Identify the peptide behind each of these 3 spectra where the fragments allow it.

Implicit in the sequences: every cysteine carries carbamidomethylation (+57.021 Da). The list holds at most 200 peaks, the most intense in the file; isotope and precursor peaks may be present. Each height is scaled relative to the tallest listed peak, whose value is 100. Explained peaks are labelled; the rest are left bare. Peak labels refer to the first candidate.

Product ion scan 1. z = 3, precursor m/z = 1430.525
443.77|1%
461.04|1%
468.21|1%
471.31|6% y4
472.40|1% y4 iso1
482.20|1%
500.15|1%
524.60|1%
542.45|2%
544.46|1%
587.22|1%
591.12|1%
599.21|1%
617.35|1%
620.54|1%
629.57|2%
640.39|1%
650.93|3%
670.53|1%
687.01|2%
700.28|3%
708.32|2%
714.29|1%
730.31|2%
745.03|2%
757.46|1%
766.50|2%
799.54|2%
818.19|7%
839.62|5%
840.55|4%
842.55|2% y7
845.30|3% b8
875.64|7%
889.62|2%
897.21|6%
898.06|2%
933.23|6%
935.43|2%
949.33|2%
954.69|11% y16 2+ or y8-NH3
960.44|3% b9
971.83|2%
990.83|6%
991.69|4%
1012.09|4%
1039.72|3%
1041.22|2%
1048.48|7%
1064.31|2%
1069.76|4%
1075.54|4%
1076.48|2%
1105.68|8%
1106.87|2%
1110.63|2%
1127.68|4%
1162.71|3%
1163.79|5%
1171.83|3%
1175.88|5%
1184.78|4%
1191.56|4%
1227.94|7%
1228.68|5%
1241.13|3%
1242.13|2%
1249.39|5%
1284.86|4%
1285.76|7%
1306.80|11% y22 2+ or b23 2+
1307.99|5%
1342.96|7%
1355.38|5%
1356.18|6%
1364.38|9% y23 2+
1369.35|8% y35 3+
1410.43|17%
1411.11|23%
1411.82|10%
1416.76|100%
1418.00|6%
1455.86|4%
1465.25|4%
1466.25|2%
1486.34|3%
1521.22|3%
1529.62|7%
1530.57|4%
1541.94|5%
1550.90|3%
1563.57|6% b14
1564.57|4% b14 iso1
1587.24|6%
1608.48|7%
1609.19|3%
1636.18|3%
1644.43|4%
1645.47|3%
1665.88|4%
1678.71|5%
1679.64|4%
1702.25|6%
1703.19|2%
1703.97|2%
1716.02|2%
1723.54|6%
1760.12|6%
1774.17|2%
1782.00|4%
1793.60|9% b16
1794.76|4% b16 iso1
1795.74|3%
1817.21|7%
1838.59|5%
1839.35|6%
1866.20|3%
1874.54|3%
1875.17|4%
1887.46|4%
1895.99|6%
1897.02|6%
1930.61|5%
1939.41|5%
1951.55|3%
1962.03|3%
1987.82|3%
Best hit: LAADEDDDDDDEEDDDEDDDDDDFDDEEAEEK[Carbamyl]APVKK - 0.70 or LAADEDDDDDDEEDDDEDDDDDDFDDEEAEEKAPVK[Carbamyl]K - 0.05
Measured neutral mass: 4288.553 Da

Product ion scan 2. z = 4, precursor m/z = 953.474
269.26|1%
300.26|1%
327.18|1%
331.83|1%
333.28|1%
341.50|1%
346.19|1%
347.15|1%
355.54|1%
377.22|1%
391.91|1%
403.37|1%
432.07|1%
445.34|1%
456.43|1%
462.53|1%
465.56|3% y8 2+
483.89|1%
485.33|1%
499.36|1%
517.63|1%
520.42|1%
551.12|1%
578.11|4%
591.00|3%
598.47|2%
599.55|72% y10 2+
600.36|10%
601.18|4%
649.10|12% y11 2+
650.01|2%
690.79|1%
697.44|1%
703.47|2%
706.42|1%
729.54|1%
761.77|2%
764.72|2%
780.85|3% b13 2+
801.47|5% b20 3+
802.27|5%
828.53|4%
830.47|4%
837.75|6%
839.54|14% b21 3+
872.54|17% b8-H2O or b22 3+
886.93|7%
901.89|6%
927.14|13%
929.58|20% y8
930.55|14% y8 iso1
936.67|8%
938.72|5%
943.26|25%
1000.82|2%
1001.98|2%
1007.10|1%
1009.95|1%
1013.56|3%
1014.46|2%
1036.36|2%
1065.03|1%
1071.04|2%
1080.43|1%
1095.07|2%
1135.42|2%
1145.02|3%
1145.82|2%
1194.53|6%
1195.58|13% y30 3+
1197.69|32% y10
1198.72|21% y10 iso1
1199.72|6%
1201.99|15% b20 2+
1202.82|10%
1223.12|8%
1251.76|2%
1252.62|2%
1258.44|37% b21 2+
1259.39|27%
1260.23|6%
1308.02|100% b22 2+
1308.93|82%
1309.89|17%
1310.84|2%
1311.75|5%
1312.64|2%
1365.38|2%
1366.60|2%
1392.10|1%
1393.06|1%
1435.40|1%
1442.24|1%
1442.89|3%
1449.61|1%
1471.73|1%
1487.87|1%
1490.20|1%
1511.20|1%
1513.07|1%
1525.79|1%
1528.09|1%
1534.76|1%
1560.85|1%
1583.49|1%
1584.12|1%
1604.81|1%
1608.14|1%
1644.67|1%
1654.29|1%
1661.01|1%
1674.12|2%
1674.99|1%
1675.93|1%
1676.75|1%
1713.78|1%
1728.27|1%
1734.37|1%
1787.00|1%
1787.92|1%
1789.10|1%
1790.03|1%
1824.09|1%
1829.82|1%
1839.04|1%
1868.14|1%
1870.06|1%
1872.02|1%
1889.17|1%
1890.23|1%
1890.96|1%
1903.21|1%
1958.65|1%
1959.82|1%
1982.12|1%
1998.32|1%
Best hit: INPYMSSPCHIEMILTEKEQIVPK[Carbamyl]PEEEVAQK - 0.40
Measured neutral mass: 3809.867 Da

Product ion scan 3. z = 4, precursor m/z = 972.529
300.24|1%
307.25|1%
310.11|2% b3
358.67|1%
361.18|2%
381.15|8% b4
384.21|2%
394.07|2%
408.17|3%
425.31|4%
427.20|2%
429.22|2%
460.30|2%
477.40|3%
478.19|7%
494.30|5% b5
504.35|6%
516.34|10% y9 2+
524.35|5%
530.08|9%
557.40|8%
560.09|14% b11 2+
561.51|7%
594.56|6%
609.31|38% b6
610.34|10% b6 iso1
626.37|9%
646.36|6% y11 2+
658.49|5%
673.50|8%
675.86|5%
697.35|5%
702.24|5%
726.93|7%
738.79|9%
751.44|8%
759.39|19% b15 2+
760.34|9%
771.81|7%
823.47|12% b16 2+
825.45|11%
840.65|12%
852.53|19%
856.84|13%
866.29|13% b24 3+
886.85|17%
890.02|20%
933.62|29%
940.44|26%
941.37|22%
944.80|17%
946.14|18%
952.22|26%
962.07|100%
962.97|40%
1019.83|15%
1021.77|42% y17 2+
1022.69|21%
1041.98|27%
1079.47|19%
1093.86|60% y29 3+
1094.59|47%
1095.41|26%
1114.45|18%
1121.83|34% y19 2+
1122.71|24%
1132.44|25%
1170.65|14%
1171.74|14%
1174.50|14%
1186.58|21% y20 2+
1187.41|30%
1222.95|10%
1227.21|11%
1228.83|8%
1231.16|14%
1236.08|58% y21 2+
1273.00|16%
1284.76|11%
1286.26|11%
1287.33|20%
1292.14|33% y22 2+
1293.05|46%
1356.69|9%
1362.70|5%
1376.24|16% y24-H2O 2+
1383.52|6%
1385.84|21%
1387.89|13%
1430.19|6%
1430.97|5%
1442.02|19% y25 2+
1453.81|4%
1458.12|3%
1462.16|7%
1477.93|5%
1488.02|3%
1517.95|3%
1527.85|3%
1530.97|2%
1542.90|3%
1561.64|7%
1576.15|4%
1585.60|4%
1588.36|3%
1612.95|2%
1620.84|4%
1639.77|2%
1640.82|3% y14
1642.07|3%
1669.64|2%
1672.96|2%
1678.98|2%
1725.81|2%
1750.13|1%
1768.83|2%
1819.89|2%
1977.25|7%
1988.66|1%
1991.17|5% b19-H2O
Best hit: LPVALDPGAK[Carbamyl]ISVIVETVYTHVLHPYPTQITQSEK - 0.75
Measured neutral mass: 3886.087 Da

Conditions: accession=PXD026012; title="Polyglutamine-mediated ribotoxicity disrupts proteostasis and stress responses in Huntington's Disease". Organisms in this study: Homo sapiens and Mus musculus. Polysome or detergent-resistant aggregate proteins precipitated with methanol-chloroform, reduced, alkylated and trypsin digested in urea. Peptides were separated by nanoLC on a C18 EASY-Spray column and analysed by data-dependent MS/MS on a Q Exactive Plus or Orbitrap Elite. Digestion enzyme: trypsin. Fragments were measured at unit resolution, so match them within 0.5 m/z.